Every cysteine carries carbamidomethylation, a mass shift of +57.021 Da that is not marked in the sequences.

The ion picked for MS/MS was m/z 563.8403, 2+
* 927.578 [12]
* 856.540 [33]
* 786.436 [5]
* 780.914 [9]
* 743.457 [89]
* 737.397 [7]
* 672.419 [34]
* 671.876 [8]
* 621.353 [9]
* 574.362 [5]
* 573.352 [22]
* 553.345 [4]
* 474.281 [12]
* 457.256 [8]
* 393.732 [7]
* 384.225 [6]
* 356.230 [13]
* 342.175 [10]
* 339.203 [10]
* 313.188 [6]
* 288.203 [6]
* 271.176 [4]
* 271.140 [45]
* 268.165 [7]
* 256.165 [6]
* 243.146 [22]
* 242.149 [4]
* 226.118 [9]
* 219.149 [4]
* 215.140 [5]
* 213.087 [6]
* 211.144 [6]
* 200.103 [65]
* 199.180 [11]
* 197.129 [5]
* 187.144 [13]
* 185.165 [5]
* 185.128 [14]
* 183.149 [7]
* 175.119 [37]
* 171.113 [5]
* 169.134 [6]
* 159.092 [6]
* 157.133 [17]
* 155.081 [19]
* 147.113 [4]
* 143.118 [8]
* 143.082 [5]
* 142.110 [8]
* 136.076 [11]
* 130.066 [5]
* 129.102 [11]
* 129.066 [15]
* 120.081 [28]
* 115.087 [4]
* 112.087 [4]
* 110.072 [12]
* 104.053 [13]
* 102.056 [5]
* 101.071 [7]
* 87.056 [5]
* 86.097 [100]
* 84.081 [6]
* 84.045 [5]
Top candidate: AGAAIAVVWLR
Match confidence: 0.99
Precursor error: +0.2 ppm
Share of listed intensity explained: 67%
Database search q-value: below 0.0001
Ion assignments:
* 86.097 = imm(L/I)
* 101.071 = a2
* 112.087 = imm(R-NH3)
* 115.087 = int AA-CO
* 129.066 = b2
* 143.082 = int AA
* 143.118 = int AV-CO
* 157.133 = int AI-CO
* 159.092 = imm(W)
* 171.113 = int AV
* 175.119 = y1
* 185.128 = int AI
* 200.103 = b3
* 243.146 = a4
* 256.165 = int AAI
* 271.140 = b4
* 271.176 = y2-NH3
* 288.203 = y2
* 313.188 = int GAAI
* 356.230 = a5
* 384.225 = b5
* 457.256 = y3-NH3
* 474.281 = y3
* 573.352 = y4
* 672.419 = y5
* 743.457 = y6
* 856.540 = y7
* 927.578 = y8

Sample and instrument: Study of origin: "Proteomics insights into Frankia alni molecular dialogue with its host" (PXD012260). The sample material stems from Frankia alni ACN14a. The sample: strain: ACN14a. Proteins were subjected to digestion with trypsin. Tandem mass spectra were obtained on Q Exactive.